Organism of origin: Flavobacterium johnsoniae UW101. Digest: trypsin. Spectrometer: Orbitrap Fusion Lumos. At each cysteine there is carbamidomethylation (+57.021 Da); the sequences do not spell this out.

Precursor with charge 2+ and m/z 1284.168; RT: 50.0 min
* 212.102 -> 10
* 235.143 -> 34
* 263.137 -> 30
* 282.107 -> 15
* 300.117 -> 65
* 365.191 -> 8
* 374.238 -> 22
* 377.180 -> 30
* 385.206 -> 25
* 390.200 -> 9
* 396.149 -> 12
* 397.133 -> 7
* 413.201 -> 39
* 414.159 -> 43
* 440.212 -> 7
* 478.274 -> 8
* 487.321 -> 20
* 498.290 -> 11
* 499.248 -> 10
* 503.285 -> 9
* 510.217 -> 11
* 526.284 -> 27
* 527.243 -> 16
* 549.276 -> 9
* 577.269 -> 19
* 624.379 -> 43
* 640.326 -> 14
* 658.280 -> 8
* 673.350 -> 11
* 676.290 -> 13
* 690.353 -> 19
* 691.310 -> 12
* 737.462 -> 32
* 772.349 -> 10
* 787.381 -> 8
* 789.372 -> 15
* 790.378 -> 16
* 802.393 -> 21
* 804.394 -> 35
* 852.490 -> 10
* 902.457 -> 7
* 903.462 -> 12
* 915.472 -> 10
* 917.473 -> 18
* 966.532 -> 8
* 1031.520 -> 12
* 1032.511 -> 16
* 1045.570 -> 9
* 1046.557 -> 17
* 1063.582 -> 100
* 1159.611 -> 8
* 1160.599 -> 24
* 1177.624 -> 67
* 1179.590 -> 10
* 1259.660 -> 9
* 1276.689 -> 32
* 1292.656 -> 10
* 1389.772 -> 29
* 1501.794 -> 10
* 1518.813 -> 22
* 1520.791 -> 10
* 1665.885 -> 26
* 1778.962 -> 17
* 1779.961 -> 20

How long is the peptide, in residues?
Its length is 22 residues.

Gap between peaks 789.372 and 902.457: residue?
It works out to 113.085, which fits leucine or isoleucine (L/I) (residue mass 113.084).

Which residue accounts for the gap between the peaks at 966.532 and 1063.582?
They sit 97.050 apart, and that matches proline (P) (residue mass 97.053).

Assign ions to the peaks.
212.102 NP internal, 235.143 a2, 263.137 b2, 282.107 PSD-H2O internal, 300.117 PSD internal, 365.191 HLN internal, 374.238 y3, 377.180 b3, 390.200 LFE internal, 413.201 PSDI internal, 414.159 NPSD internal, 440.212 PNDL internal, 478.274 LHLN internal, 487.321 y4, 503.285 ILFE internal, 526.284 PSDIL internal, 577.269 PNDLH internal, 624.379 y5, 658.280 b6-H2O, 673.350 PSDILF internal, 676.290 b6, 690.353 PNDLHL internal, 737.462 y6, 772.349 b7-NH3, 789.372 b7, 852.490 y7, 902.457 b8, 966.532 y8, 1031.520 b9-H2O, 1045.570 y9-H2O, 1046.557 y9-NH3, 1063.582 y9, 1159.611 y10-H2O, 1160.599 y10-NH3, 1177.624 y10, 1259.660 y11-NH3, 1276.689 y11, 1389.772 y12, 1501.794 y13-NH3, 1518.813 y13, 1665.885 y14, 1778.962 y15, 1779.961 y15 isotope

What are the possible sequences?
YVNPSDILFELVNPNDLHLNLK
Certainty: confident

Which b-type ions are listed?
b2, b3, b6, b7 and b8.

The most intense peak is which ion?
mz=1063.582; ion=y9; description=the last 9 residues (PNDLHLNLK), charge 1+